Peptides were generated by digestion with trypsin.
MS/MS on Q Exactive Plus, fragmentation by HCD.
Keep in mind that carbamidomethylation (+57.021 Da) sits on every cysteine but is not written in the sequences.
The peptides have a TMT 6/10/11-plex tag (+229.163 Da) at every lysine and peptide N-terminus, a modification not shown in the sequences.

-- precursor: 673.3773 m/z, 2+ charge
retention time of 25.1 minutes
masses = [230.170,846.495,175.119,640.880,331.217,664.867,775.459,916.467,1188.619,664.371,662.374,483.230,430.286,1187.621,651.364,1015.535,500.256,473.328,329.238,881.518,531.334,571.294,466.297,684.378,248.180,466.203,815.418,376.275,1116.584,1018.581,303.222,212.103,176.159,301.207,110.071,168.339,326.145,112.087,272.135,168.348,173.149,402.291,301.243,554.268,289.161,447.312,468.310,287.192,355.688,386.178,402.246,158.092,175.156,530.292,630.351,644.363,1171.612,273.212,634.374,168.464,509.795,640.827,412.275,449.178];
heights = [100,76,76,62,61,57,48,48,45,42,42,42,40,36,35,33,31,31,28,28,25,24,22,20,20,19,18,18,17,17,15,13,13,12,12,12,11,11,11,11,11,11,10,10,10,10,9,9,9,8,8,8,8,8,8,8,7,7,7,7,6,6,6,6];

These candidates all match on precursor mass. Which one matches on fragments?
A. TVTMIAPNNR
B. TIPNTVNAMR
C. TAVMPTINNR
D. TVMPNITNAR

Candidate A: TVTMIAPNNR. Number of matched b and y ions: 14 for A, 4 for B, 5 for C and 6 for D.

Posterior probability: 0.99
Fragment annotation: y1 = 175.119, y2 = 289.161, y4 = 500.256, y5 = 571.294, y6 = 684.378, y7 = 815.418, y8 = 916.467, y9 = 1015.535, b1 = 331.217, b2 = 430.286, b3 = 531.334, b4 = 662.374, b5 = 775.459, b6 = 846.495, y1-NH3 = 158.092, y2-NH3 = 272.135, y3-NH3 = 386.178, y4-NH3 = 483.230, y5-NH3 = 554.268, b2-H2O = 412.275, b4-H2O = 644.363, a1 = 303.222, a2 = 402.291, prec-H2O 2+ = 664.371, prec-NH3 2+ = 664.867, PN internal = 212.103, PNN internal = 326.145, R-NH3 immonium = 112.087, tag ion = 230.170